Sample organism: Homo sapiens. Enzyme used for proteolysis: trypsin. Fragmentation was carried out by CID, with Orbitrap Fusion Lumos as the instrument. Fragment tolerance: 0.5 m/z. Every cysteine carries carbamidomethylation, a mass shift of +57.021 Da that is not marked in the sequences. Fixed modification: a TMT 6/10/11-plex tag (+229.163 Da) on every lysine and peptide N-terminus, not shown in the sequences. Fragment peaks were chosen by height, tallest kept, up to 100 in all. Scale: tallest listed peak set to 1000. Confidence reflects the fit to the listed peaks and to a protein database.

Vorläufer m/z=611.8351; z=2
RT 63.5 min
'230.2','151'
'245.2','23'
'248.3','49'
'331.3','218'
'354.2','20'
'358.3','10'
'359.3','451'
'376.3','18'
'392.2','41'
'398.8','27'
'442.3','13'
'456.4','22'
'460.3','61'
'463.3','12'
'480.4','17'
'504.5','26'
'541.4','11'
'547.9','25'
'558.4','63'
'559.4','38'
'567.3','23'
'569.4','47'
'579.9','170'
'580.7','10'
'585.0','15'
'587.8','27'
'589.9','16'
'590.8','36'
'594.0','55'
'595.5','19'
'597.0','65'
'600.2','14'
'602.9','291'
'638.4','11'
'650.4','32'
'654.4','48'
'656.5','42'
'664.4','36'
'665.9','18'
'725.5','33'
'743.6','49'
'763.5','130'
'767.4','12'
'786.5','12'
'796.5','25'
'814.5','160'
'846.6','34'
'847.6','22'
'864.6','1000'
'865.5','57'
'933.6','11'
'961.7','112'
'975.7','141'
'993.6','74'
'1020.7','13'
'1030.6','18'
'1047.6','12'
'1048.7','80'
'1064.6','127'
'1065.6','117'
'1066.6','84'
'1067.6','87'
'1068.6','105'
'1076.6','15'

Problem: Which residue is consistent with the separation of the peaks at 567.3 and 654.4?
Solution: The gap equals 87.1 and corresponds to serine (S), which has a residue mass of 87.0.

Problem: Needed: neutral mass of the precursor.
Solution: 1221.656 Da, found by subtracting 1.00728 from the m/z and multiplying the difference by 2.

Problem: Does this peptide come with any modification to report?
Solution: No, none to report.

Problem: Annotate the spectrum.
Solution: {"567.3": "y5", "654.4": "y6 +S", "864.6": "y8 +PL", "359.3": "b1 +E", "456.4": "b2 +P", "569.4": "b3 +L", "656.5": "b4 +S", "743.6": "b5 +S", "814.5": "b6 +A", "961.7": "b7 +F", "1048.7": "b8 +S", "245.2": "y2-NH3", "392.2": "y3-NH3", "846.6": "y8-H2O", "725.5": "b5-H2O", "796.5": "b6-H2O", "331.3": "a1", "602.9": "prec-H2O++", "865.5": "y8 13C"}

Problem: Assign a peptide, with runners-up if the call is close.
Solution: EPLSSAFSR (99%)

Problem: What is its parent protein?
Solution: Eukaryotic peptide chain release factor GTP-binding subunit ERF3B (GSPT2, Q8IYD1), residues 42 to 50.

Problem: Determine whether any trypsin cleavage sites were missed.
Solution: No missed cleavages.

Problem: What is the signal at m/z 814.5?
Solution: For m/z 814.5, the assignment is b6: the first 6 residues (EPLSSA), charge 1+.